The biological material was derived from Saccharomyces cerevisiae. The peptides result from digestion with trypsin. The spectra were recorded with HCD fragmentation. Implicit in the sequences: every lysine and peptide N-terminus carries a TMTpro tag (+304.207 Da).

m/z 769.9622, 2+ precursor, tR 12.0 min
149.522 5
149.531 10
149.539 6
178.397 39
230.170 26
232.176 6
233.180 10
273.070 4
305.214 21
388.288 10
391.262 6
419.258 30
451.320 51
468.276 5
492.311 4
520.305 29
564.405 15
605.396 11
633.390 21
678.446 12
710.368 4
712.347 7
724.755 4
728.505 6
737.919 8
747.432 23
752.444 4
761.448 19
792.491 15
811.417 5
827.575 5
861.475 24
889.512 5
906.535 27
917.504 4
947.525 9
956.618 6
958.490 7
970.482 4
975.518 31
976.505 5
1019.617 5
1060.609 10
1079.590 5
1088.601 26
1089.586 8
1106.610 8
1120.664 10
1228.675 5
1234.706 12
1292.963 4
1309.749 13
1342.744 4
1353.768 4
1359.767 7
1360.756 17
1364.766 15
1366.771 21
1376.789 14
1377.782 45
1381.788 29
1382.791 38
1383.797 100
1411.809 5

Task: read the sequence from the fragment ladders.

At charge 2+, a precursor m/z of 769.9622 gives a neutral mass of 1537.910 Da.

We read the y series from the C-terminus, starting from water plus a proton (19.018):
y1 451.320: +432.302 = K(+304.21)
y2 564.405: +113.085 = L/I
y3 678.446: +114.041 = N
y4 792.491: +114.045 = N
y5 906.535: +114.044 = N
y6 1019.617: +113.082 = L/I
y7 1120.664: +101.047 = T
Last y ion to MH+: 418.25 = N with the terminal +304.21

b ions in order from the N-terminus, measured from a proton (1.007):
b1 419.258: +418.251 = N with the terminal +304.21
b2 520.305: +101.047 = T
b3 633.390: +113.085 = L/I
b4 747.432: +114.042 = N
b5 861.475: +114.043 = N
b6 975.518: +114.043 = N
b7 1088.601: +113.083 = L/I
Difference between MH+ less water and the last b ion: 432.31 = K(+304.21)

The spectrum is assigned to NTINNNIK, calculated mass 1537.907 Da. The masses do not tell L from I, so that choice is not read from the ladders.

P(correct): 99%
Fragment ions:
tag ion 305.214
a1+ 391.262
b1+ 419.258
y1+ 451.320
a2+ 492.311
b2+ 520.305
y2+ 564.405
a3+ 605.396
b3+ 633.390
y3+ 678.446
b4+ 747.432
p-NH3++ 761.448
y4+ 792.491
b5+ 861.475
y5-NH3+ 889.512
y5+ 906.535
a6+ 947.525
b6-NH3+ 958.490
b6+ 975.518
y6+ 1019.617
a7+ 1060.609
b7+ 1088.601
y7+ 1120.664